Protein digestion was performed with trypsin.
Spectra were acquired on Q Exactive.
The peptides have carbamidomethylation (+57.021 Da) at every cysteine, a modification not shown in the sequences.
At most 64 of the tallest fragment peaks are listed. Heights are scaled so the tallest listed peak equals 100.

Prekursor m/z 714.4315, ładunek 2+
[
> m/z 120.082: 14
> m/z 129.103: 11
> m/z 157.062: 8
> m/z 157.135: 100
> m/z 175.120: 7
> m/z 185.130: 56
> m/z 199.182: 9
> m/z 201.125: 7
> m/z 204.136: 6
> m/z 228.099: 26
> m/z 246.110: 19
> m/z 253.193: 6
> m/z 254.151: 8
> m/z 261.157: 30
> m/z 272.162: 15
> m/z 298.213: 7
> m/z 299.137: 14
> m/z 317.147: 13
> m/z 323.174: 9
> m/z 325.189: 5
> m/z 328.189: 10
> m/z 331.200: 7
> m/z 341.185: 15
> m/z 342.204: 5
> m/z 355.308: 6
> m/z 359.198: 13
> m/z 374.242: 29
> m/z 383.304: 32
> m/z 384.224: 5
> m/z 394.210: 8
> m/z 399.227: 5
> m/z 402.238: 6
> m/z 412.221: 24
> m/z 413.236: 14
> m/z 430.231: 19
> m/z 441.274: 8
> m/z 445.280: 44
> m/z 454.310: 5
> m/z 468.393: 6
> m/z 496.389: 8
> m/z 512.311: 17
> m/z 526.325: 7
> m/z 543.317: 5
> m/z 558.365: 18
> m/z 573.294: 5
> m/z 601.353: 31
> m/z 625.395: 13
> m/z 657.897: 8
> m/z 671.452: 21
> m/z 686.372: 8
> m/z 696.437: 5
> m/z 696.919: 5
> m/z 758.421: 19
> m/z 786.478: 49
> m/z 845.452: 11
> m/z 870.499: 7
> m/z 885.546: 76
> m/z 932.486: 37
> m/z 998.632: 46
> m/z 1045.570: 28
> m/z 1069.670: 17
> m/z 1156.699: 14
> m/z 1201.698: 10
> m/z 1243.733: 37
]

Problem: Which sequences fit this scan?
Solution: AISSAIVDLIALGGK (confidence 99%)

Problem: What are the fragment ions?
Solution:
mz,ion
157.135,a2
885.546,y9
185.130,b2
786.478,y8
998.632,y10
445.280,y5
1243.733,y13
261.157,y3
374.242,y4
228.099,int SSA-H2O
412.221,b5-H2O
671.452,y7
430.231,b5
246.110,int SSA
558.365,y6
1069.670,y11
272.162,b3
341.185,b4-H2O
1156.699,y12
359.198,b4
129.103,y1-H2O
328.189,int IVD
254.151,b3-H2O
441.274,int IVDL
298.213,int LIA
331.200,a4
870.499,b9
201.125,int IS
402.238,a5
204.136,y2
342.204,int DLI
543.317,b6
399.227,int AIVD

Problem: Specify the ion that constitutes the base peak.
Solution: It is a2 at m/z 157.135: the first 2 residues (AI), charge 1+, minus CO.

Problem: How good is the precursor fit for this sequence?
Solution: theoretical_mz=714.4270; error=+6.2 ppm.

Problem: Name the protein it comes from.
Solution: GDSL esterase/lipase At1g28660 (At1g28660, Q9FPE4), residues 204 to 218; the same sequence is also encoded elsewhere (other genes: 2).

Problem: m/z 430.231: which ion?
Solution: It is b5 at m/z 430.231: the first 5 residues (AISSA), charge 1+.